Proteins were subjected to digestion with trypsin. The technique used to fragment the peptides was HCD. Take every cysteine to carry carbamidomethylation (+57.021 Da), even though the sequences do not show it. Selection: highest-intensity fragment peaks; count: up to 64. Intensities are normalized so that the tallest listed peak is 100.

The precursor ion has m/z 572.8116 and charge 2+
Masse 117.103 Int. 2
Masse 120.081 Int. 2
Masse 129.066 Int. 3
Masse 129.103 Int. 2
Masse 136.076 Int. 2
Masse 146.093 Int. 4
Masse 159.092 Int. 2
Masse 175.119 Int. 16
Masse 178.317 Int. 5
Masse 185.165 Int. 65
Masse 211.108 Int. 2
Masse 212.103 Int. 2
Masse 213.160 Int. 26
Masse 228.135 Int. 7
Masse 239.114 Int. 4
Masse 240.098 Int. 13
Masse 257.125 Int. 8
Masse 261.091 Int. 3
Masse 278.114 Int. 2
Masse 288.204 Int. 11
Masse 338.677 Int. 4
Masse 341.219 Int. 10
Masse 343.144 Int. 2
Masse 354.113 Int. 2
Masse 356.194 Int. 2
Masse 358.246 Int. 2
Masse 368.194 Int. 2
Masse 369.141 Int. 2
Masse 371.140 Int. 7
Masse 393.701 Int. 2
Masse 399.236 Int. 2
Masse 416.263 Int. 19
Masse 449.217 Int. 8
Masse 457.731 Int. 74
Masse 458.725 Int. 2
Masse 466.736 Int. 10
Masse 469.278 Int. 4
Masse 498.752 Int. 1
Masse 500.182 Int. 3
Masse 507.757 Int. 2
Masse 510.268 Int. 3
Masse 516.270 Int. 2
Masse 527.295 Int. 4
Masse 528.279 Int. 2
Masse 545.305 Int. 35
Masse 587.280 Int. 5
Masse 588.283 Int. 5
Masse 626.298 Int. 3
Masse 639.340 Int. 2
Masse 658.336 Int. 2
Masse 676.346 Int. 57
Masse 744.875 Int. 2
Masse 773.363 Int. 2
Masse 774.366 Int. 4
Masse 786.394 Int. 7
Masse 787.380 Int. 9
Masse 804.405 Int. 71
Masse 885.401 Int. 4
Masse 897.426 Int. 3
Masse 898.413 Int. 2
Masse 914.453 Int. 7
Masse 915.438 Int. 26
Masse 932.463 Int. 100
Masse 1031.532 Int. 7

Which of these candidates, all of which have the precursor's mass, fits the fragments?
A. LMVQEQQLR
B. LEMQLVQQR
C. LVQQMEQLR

Answer: C

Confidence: 99%
Identified fragments:
932.46,y7
457.73,y7-18^2
804.41,y6
185.17,a2
676.35,y5
545.31,y4
915.44,y7-17
213.16,b2
416.26,y3
175.12,y1
288.20,y2
466.74,y7^2
341.22,b3
787.38,y6-17
257.13,QQ internal
1031.53,y8
228.14,VQ internal
914.45,y7-18
786.39,y6-18
338.68,y5^2
527.30,y4-18
469.28,b4
261.09,ME internal
516.27,y8^2
528.28,y4-17
507.76,y8-17^2
393.70,y6-18^2
399.24,y3-17
658.34,y5-18
356.19,VQQ internal